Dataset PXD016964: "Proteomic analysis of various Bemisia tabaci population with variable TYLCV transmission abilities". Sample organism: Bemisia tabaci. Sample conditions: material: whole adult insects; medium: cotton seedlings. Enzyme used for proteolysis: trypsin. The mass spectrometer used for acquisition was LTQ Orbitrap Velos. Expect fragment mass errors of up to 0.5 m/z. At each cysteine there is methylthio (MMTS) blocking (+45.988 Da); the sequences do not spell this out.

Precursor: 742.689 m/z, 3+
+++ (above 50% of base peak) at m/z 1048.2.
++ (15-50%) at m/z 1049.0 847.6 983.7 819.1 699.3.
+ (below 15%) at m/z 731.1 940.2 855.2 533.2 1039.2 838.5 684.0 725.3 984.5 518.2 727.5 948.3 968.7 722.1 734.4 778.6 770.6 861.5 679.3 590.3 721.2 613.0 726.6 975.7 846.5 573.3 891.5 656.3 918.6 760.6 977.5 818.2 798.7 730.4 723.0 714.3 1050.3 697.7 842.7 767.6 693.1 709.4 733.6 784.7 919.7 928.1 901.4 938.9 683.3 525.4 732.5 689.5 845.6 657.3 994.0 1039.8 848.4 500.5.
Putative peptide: LYAGQGPPPPAGGDSDDLKEEL
Match probability: 99%
Mods: none | Theoretical neutral mass: 2225.0488 Da | Bonds covered: 9 of 21 | Protein: Endoplasmic reticulum chaperone BIP (BEMITA_LOCUS3985, A0A7S5HGP9) | Protein positions: 635-656 | Organism: Bemisia tabaci | Order not shown by the fragments: L1-A3, G4-Q5, P9-D14, D16-L18, K19-E20
Assigned peaks: y(4) = 518.2; b(5) = 533.2; b(6) = 590.3; y(14)++ = 722.1; y(16)++ = 819.1; y(17)-H2O++ = 838.5; y(17)++ = 847.6; b(18)++ = 855.2; y(7) = 861.5; y(19)++ = 940.2; y(8) = 948.3; b(20)++ = 983.7; b(21)-H2O++ = 1039.2; b(21)++ = 1048.2